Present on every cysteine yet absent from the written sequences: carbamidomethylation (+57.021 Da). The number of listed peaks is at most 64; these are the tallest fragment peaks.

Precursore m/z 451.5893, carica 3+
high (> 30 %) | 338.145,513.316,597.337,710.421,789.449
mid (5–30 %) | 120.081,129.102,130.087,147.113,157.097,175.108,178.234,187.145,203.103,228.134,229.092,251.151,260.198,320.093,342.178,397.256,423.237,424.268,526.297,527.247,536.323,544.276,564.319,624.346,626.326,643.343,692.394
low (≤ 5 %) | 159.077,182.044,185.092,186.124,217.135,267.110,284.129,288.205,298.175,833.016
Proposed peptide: TTLNNVIAEHLK 99%
Elemental formula: C59H101N17O19 | Mass error: +0.1 ppm | Bonds covered: 8 of 11 | Protein: Centromere-associated protein E-like isoform X1 (LOC113505257, A0A7E5WSC0) | Observed mass: 1351.746 Da
What each peak is:
y1-18 129.102
y1-17 130.087
y1 147.113
a2 175.108
b2-18 185.092
b2 203.103
LN internal 228.134
NN internal 229.092
HL internal 251.151
y2 260.198
EH internal 267.110
b3-18 298.175
AEH internal 338.145
LNN internal 342.178
y3 397.256
y4 526.297
b5-17 527.247
b5 544.276
y5 597.337
b6 643.343
y6 710.421

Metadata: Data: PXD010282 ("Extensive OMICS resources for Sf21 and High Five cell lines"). Organisms in this study: Spodoptera frugiperda and Trichoplusia ni. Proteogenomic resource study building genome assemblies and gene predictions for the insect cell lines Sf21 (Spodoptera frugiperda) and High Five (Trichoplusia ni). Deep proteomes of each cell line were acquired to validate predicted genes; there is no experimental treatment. Recorded for this sample: strain: High Five; material: cells; extract: tryptic peptides, high pH reversed-phase prefractionated; method: MaxQuant Andromeda peak list, HCD FTMS. The digesting enzyme was trypsin. Charge deconvolution was applied to those fragments whose charge was readable.